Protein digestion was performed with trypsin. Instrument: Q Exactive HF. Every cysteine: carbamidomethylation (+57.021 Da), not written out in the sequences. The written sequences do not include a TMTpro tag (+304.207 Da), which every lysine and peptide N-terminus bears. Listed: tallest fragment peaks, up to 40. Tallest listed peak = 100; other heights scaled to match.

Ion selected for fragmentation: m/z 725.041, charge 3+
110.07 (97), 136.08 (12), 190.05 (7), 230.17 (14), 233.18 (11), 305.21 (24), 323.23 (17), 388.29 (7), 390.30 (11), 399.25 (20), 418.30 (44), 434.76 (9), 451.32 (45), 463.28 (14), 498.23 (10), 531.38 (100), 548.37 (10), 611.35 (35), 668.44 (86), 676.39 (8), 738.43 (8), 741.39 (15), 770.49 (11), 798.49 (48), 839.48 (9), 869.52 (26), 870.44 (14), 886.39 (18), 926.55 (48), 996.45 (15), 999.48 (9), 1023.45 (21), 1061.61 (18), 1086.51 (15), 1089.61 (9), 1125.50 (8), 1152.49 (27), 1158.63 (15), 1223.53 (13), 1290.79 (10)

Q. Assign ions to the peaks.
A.
m/z 531.38: b2
m/z 110.07: imm. H
m/z 668.44: b3
m/z 451.32: y1
m/z 418.30: b1
m/z 611.35: y2
m/z 305.21: cleaved tag
m/z 399.25: b4^2
m/z 463.28: b6^2
m/z 136.08: imm. Y
m/z 390.30: a1
m/z 434.76: b5^2

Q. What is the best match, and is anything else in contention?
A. IIHEAGYSEEECK
Estimated confidence: very strong

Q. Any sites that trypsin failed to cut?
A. Count: 0.

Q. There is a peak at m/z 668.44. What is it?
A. The annotation at m/z 668.44 is b3, which stands for the first 3 residues (IIH), charge 1+.

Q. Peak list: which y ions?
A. y1 and y2.